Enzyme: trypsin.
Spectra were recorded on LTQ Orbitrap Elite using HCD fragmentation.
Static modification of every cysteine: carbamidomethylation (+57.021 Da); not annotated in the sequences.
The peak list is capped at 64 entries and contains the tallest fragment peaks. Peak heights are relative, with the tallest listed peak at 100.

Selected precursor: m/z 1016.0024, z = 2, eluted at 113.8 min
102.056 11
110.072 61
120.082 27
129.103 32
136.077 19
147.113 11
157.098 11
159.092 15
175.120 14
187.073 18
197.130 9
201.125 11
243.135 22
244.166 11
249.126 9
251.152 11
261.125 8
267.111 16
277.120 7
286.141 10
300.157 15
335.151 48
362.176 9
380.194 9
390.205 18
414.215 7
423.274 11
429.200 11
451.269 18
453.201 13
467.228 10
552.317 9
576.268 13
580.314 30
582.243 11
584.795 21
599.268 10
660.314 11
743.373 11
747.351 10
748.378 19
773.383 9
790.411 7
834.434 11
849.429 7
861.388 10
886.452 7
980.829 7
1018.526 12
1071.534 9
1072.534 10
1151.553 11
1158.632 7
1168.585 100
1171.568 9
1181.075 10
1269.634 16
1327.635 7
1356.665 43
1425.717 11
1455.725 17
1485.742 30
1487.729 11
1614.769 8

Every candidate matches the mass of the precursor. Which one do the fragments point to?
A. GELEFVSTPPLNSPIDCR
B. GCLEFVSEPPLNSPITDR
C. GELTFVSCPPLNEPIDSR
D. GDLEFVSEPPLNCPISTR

A fits best. Matching b and y ions: 15 for A, 1 for B, 3 for C and 2 for D.

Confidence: 0.99
Labelled peaks:
1168.585 → y10+
335.151 → y2+
1356.665 → y12+
120.082 → F immonium
584.795 → y10++
390.205 → internal LEF
187.073 → b2+
1455.725 → y13+
1269.634 → y11+
300.157 → b3+
175.120 → y1+
576.268 → b5+
1151.553 → y10-NH3+
660.314 → y5+
102.056 → E immonium
429.200 → b4+
747.351 → y6+
286.141 → internal STP
1072.534 → y9+ 13C
861.388 → y7+
1071.534 → y9+